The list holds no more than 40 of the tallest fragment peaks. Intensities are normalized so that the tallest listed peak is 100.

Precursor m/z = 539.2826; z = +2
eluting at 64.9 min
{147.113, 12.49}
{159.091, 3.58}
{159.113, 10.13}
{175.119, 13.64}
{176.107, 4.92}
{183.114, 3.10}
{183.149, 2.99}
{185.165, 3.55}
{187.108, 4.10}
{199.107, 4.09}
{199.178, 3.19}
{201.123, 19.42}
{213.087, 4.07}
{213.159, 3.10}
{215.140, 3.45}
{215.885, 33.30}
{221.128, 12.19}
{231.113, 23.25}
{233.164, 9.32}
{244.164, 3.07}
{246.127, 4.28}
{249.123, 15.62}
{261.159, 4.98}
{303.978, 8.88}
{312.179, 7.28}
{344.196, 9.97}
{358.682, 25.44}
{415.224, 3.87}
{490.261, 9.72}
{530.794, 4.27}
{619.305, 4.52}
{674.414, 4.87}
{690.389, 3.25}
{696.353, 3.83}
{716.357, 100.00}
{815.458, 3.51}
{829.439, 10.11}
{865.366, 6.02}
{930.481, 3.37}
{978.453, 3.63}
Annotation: y1 (175.119); y4 (490.261); y5 (619.305); y6 (716.357); y6^2 (358.682); y7 (829.439); y7^2 (415.224); y8 (930.481); b2 (249.123); b2-H2O (231.113); b3-H2O (344.196); a2 (221.128); int SL-H2O (183.114); int SL (201.123); int TI (215.140)
Best candidate: FTIPESLDR - 99%
Formula: C48H76N12O16; Theoretical neutral mass: 1076.5502 Da; Mass error: +0.4 ppm; Backbone bonds with an ion: 6 of 8; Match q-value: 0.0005; Observed mass: 1076.551 Da; Order not fixed by the main ion series: S6-D8

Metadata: Sample organism: Bos taurus. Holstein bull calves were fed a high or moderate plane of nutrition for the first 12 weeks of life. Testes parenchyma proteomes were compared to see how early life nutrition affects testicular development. The sample: material: testes parenchyma. The peptides come from proteins digested with trypsin. Acquired on Q Exactive with HCD.